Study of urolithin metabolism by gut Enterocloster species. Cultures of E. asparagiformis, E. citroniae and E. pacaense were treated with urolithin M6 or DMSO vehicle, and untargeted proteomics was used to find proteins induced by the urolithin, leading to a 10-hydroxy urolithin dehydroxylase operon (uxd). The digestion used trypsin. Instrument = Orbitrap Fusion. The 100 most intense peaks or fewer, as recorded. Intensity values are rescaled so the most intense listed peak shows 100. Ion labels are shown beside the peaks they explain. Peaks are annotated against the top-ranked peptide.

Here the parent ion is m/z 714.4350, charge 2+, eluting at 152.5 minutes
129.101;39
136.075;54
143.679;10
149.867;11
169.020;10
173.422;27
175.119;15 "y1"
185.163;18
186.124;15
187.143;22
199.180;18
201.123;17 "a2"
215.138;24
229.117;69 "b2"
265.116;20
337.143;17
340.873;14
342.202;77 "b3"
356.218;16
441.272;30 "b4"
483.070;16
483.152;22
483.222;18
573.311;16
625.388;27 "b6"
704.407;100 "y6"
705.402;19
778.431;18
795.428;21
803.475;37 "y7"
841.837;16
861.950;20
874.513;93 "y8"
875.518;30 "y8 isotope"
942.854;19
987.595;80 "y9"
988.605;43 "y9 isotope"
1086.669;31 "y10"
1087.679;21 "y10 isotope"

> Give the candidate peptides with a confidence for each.
DLLVLAVPSVFVR, probability 0.99

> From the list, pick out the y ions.
y1, y6, y7, y8, y9 and y10.

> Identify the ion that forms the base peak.
m/z 704.407 is labelled y6, which refers to the last 6 residues (PSVFVR), charge 1+.